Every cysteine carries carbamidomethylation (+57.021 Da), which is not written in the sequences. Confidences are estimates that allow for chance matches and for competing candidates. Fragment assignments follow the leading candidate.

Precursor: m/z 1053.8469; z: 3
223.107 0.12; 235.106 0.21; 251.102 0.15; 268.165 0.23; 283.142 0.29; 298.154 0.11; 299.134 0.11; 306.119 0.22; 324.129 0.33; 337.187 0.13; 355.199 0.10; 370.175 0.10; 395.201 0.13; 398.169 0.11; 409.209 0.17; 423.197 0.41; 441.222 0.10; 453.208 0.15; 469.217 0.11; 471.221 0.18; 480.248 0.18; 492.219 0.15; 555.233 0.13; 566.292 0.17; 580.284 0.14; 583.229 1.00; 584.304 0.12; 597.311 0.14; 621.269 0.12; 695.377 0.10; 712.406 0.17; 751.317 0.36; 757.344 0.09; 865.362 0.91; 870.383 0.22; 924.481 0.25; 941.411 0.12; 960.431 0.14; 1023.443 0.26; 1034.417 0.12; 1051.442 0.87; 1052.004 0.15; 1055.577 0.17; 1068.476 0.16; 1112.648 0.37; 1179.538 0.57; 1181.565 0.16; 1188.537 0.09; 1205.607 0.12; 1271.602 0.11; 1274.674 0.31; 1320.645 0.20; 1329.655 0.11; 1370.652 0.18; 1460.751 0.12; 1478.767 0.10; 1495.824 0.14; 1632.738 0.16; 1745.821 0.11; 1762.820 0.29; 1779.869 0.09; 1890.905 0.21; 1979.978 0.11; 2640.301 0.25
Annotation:
324.129 b3
423.197 b4
583.229 b5
751.317 b7
865.362 b8
1051.442 b9
1179.538 b10
1762.820 b16
1890.905 b17
1052.004 b19++
306.119 b3-H2O
1034.417 b9-NH3
1632.738 b15-NH3
1745.821 b16-NH3
2640.301 b25-NH3
1320.645 b25-NH3++
395.201 a4
555.233 a5
1023.443 a9
223.107 internal-SY-CO
235.106 internal-FS
251.102 internal-SY
268.165 internal-PVA
283.142 internal-PAN
299.134 internal-PNS
355.199 internal-PVAS
398.169 internal-SYF
409.209 internal-PDPV
469.217 internal-PANW
471.221 internal-PNSAT
480.248 internal-PDPVA
584.304 internal-PNSATI
597.311 internal-PANWK
Hits: {"HGEVCPANWKPNSATIKPDPVASLSYFSS": "fairly high"}
PTMs: only the fixed ones
Molecular formula: C141H211N37O44S
Calculated monoisotopic mass: 3158.5131 Da
Precursor error: +1.8 ppm
Explained intensity: 66%
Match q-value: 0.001
Precursor neutral mass: 3158.519 Da
Specificity: one end was not made by the enzyme
Order not fixed by the main ion series: H1-E3, P6-A7, P11-I16, P18-D19, P20-S29

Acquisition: Species sampled: Schistosoma mansoni. Sample details: material: male head; time: adult, 45 days after mouse infection; sex: male. The enzyme used for digestion was trypsin.